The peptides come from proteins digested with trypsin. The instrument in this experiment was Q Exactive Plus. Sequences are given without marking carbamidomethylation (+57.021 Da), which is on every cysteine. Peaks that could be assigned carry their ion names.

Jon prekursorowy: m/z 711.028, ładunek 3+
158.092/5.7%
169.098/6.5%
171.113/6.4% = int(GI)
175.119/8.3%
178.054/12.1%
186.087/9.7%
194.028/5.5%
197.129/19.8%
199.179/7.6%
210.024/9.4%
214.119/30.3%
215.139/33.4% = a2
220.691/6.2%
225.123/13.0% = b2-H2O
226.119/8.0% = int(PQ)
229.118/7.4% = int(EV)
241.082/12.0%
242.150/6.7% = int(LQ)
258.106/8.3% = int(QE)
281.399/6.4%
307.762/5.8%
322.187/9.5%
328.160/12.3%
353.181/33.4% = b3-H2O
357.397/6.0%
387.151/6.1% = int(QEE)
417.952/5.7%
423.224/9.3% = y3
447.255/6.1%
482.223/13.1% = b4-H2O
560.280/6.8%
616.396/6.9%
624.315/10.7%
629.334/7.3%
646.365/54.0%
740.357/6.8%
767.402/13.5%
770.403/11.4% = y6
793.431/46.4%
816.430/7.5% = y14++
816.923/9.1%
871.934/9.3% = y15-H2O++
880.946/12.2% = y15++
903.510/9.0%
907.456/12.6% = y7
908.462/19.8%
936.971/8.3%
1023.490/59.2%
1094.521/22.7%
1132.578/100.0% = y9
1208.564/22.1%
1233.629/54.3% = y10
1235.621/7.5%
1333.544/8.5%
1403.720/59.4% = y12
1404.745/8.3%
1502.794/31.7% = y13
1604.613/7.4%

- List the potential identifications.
    ELQEEVGITPQHFSLFEK [0.99]
Probable co-eluting peptide: VNNADDFPNLFR, 2+, precursor 711.34. Ions: y1 175.119, b2 214.119, y2 322.187, b3 328.160, y5 646.365, y6 793.431, y7 908.462, y8 1023.490, y9 1094.521, y10 1208.564